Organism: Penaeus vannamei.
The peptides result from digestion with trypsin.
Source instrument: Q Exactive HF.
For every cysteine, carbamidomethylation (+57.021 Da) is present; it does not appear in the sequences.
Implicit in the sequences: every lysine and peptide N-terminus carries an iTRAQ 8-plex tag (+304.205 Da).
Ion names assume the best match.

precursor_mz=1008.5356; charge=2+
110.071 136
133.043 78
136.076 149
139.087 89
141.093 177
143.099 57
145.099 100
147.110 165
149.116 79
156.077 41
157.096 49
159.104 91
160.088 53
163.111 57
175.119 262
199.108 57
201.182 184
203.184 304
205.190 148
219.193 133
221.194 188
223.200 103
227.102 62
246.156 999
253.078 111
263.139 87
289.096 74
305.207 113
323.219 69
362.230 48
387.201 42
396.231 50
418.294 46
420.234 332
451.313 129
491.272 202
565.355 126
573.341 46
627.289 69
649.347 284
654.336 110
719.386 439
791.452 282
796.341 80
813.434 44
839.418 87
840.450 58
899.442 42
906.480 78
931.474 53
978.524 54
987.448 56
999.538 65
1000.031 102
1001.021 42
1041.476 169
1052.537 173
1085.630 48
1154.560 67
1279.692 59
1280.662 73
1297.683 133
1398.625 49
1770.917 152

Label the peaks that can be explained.
* 175.119 = y1
* 246.156 = y2
* 573.341 = y5
* 1297.683 = y11
* 649.347 = y11++
* 362.230 = b1
* 491.272 = b2
* 719.386 = b4
* 931.474 = b6
* 1770.917 = b13
* 1280.662 = y11-NH3
* 999.538 = prec-H2O++
* 1000.031 = prec-NH3++

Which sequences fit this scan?
#1 GELDPDRVQELVDAR - 0.99

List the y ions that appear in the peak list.
y1, y2, y5 and y11.

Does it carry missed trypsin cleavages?
Yes, 1: after R7.

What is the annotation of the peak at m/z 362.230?
Ion b1 is the peak at m/z 362.230: the first residue (G), charge 1+.

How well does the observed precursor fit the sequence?
Calculation gives m/z 1008.5368, hence an error of -1.2 ppm.